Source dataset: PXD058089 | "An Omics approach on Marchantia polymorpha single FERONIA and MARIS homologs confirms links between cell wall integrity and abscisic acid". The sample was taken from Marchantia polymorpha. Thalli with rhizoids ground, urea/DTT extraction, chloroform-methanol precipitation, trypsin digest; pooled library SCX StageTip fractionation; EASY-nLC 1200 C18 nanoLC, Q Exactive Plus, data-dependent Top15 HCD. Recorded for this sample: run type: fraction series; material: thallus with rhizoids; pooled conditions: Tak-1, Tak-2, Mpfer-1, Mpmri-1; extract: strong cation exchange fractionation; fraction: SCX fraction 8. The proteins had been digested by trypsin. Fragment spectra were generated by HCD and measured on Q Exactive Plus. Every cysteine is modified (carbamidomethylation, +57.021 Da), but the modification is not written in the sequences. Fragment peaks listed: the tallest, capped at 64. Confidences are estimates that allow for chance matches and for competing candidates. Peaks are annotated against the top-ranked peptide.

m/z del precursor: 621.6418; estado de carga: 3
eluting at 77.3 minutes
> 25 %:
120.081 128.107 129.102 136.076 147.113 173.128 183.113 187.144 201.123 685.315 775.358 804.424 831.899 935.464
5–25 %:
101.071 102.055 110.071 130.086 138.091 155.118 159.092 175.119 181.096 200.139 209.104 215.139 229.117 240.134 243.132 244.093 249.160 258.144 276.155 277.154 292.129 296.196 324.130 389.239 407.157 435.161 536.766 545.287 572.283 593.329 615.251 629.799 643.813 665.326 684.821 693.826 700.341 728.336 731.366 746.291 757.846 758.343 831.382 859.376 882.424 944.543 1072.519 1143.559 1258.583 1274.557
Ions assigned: 147.113 = y1 +K; 276.155 = y2 +E; 389.239 = y3 +L; 593.329 = y5 +GF; 804.424 = y7 +PN; 935.464 = y8 +M; 1072.519 = y9 +H; 536.766 = y9²⁺; 1143.559 = y10 +A; 572.283 = y10²⁺; 1258.583 = y11 +D; 629.799 = y11²⁺; 693.826 = y12²⁺ +Q; 775.358 = y13²⁺ +Y; 831.899 = y14²⁺ +L; 882.424 = y15²⁺ +T; 201.123 = b2 +VT; 129.102 = y1-H2O; 130.086 = y1-NH3; 258.144 = y2-H2O; 684.821 = y12-H2O²⁺; 685.315 = y12-NH3²⁺; 183.113 = b2-H2O; 296.196 = b3-H2O; 173.128 = a2; 187.144 = int(TL-CO); 209.104 = int(AH); 215.139 = int(TL); 243.132 = int(LE); 244.093 = int(QD); 249.160 = int(LY-CO); 277.154 = int(LY); 292.129 = int(YQ); 324.130 = int(DAH); 407.157 = int(YQD); 101.071 = imm. Q; 102.055 = imm. E; 110.071 = imm. H; 120.081 = imm. F; 136.076 = imm. Y
Match: VTLYQDAHMPNGFLEK (99%)
Elemental formula: C84H127N21O25S | Monoisotopic mass: 1861.9033 Da | Intensity explained: 80% | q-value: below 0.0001 | Species: Marchantia polymorpha | Observed mass: 1861.904 Da | Order not fixed by the main ion series: P10-N11, G12-F13